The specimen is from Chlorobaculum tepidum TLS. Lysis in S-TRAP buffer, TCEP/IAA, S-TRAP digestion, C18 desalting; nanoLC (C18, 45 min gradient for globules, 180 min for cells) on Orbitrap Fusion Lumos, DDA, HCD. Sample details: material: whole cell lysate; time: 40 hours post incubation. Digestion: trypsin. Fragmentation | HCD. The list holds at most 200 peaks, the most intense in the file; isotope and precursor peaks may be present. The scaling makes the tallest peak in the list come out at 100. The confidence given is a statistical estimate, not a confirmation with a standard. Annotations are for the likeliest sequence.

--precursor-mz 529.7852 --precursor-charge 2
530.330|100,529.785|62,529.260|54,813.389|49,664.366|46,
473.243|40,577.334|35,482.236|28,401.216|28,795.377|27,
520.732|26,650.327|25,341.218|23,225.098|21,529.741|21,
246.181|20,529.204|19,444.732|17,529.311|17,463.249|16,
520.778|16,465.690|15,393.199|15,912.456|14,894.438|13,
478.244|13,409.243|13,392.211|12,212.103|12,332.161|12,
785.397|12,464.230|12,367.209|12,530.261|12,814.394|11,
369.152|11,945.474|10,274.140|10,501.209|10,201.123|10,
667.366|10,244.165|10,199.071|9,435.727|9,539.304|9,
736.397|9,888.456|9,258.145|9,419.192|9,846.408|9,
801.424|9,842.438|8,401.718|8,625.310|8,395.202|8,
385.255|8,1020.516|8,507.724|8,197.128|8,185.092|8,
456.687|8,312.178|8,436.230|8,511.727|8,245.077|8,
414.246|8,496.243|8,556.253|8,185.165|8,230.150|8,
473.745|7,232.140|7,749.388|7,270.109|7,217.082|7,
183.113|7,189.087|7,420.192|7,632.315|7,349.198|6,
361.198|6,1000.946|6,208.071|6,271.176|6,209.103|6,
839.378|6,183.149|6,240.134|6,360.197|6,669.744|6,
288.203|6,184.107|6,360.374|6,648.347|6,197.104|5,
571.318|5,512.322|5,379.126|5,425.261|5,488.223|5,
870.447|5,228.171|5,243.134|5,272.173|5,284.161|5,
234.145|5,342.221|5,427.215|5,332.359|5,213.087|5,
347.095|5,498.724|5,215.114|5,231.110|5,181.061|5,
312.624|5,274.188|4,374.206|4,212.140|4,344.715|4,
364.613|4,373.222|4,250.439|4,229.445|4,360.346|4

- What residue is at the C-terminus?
  The residue is lysine (K).

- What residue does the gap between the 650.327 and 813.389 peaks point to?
  The peaks are 163.062 apart, matching tyrosine (Y) with residue mass 163.063.

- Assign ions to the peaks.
  y2 +VK: 246.181
y3 +Y: 409.243
y5 +PA: 577.334
y6 +S: 664.366
y7 +H: 801.424
y7^2: 401.216
y8 +S: 888.456
y8^2: 444.732
y9 +G: 945.474
y9^2: 473.243
b3 +LGS: 258.145
b4 +H: 395.202
b5 +S: 482.236
b7 +PA: 650.327
b8 +Y: 813.389
b9 +V: 912.456
y2-18: 228.171
y8-18: 870.447
y8-18^2: 435.727
b3-18: 240.134
b5-18: 464.230
b7-18: 632.315
b8-18: 795.377
b9-18: 894.438
a3: 230.150
a4: 367.209
a8: 785.397
precursor-18^2: 520.778
precursor^2: 529.785
int SP: 185.092
int SH-28: 197.104
int SH: 225.098
int PAY: 332.161
int GSHS: 369.152
int SPAY: 419.192
y7^2 isotope: 401.718
y8-18^2 isotope: 436.230
y9^2 isotope: 473.745
b8 isotope: 814.394

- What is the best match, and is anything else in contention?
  {"LGSHSPAYVK": "99%"}